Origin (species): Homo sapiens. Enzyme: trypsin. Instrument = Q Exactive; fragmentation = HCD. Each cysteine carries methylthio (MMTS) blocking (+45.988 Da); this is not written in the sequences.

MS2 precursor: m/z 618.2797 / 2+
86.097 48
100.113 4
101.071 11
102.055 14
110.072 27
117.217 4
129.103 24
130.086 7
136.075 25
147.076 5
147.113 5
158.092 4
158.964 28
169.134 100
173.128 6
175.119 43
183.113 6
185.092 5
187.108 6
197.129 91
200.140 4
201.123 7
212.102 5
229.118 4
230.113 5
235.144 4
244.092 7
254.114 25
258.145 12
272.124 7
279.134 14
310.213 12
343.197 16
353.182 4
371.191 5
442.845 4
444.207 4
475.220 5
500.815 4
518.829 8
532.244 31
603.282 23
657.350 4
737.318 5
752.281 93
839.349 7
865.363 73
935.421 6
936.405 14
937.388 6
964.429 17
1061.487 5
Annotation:
175.119  y1 +R
475.220  y4 +GQD
532.244  y5 +G
603.282  y6 +A
752.281  y7 +C
865.363  y8 +I
964.429  y9 +V
1061.487  y10 +P
272.124  b3 +SSP
371.191  b4 +V
158.092  y1-NH3
254.114  b3-H2O
353.182  b4-H2O
147.076  a2
343.197  a4
169.134  PV-CO internal
185.092  SP internal
197.129  PV internal
244.092  QD internal
310.213  PVI internal
86.097  imm. L/I
101.071  imm. Q
Best match: SSPVICAGGQDR, probability 99%
PTMs: only the fixed ones; Molecular formula: C48H82N16O18S2; Bonds covered: 8 of 11; Protein: Poly(rC)-binding protein 1 (PCBP1, Q15365); Position in protein: 189-200; Measured neutral mass: 1234.545 Da; Cleavage: one end was not made by the enzyme; Residues whose order the peaks leave open: G9-D11